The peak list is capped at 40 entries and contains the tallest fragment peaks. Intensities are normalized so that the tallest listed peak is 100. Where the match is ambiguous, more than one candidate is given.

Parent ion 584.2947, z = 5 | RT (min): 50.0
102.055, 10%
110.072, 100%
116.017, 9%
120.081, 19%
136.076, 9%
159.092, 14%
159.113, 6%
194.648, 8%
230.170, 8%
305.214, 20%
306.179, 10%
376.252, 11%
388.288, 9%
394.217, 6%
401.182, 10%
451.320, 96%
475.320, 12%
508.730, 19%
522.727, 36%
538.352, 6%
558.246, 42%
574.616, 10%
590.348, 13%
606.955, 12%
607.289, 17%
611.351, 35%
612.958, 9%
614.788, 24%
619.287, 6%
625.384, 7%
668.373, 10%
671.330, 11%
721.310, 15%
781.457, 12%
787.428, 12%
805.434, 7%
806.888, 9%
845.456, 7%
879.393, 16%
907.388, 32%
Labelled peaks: y1+ +K(tmtpro) 451.32, y2+ +C(cam) 611.35, y2++ 306.18, b6+ 721.31, b7+ +W 907.39, b8++ +H 522.73, b9++ +A 558.25, b10++ +I 614.79, b11++ +I 671.33, b14++ +VDG 806.89, b16+++ +HS 612.96, a7+ 879.39, E immonium 102.06, H immonium 110.07, F immonium 120.08, W immonium 159.09, whole tag 305.21
Rank 1: RC(cam)EAFGWHAIIVDGHSVEELC(cam)K(tmtpro) (good)
Mods: carbamidomethylation on C2, carbamidomethylation on C21 and a TMTpro tag on K22; Theoretical neutral mass: 2916.4336 Da; Intensity explained: 69%; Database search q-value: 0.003; Taxon: Homo sapiens; Measured neutral mass: 2916.437 Da; Order taken from the database: R1-G6, V12-G14, H15-S16, V17-L20

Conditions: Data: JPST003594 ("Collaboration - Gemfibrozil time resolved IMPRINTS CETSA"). This one is from Homo sapiens. Recorded for this sample: strain: PC3; fraction: 7. The proteins underwent trypsin digestion. The instrument in this experiment was Q Exactive; ions were fragmented by HCD.